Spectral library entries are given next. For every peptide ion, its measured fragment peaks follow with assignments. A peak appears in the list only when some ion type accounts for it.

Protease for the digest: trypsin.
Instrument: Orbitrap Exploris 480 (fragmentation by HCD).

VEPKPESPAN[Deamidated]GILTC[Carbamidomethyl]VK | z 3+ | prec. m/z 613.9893
BEGIN PEAKS
129.102	685 <y1-H2O>
130.086	104 <y1-NH3>
147.113	217 <y1>
201.123	999 <a2>
229.118	469 <b2>
314.133	181 <internal PES>
406.211	162 <y3>
507.259	312 <y4>
537.289	121 <y10^2+>
539.280	217 <internal PKPES>
620.343	465 <y5>
693.851	233 <y13^2+>
733.433	95 <y6>
767.395	129 <b7>
790.450	279 <y7>
806.416	127 <y15^2+>
905.476	498 <y8>
976.513	201 <y9>
1073.568	229 <y10>
1160.601	114 <y11>
1386.693	245 <y13>
END PEAKS
Confidence: 99%

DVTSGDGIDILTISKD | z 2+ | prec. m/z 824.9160
BEGIN PEAKS
187.108	999 <a2>
215.102	477 <b2>
262.142	147 <y2>
298.140	181 <b3-H2O>
316.153	201 <b3>
349.171	424 <y3>
361.136	99 <internal TSGD>
385.168	81 <b4-H2O>
462.256	255 <y4>
563.304	306 <y5>
676.392	283 <y6>
904.500	240 <y8>
1074.601	150 <y10>
1189.635	91 <y11>
1246.654	230 <y12>
1333.686	203 <y13>
1434.724	106 <y14>
END PEAKS
Confidence: 99%

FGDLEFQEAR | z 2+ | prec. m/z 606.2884
BEGIN PEAKS
120.081	999 <imm(F)>
158.093	22 <y1-NH3>
175.119	105 <y1>
177.103	102 <a2>
201.123	104 <internal DL-CO>
205.097	140 <b2>
215.139	27 <internal LE-CO>
229.117	43 <internal DL>
243.133	38 <internal LE>
246.156	130 <y2>
248.140	36 <internal FQ-CO>
276.135	17 <internal FQ>
286.140	21 <internal GDL>
320.124	463 <b3>
375.199	67 <y3>
415.184	22 <internal GDLE>
433.209	24 <b4>
486.234	26 <y4-NH3>
503.257	133 <y4>
562.253	15 <b5>
633.302	20 <y5-NH3>
650.325	461 <y5>
761.363	67 <y6-H2O>
779.368	493 <y6>
892.451	242 <y7>
990.455	15 <y8-NH3>
1007.477	185 <y8>
1046.498	31 <y9-H2O>
1064.501	329 <y9>
END PEAKS
Confidence: 99%

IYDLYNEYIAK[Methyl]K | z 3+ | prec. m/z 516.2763
BEGIN PEAKS
129.102	150 <y1-H2O>
130.086	50 <y1-NH3>
136.076	999 <imm(Y)>
147.113	79 <y1>
249.159	301 <a2>
277.156	53 <b2>
289.224	66 <y2>
360.260	113 <y3>
392.182	158 <b3>
407.155	42 <internal YNE>
473.345	111 <y4>
521.783	72 <y8^2+>
578.324	48 <y9^2+>
635.834	90 <y10^2+>
717.376	55 <y11^2+>
765.449	117 <y6>
862.466	46 <y7-NH3>
879.490	233 <y7>
1042.562	181 <y8>
END PEAKS
Confidence: 90%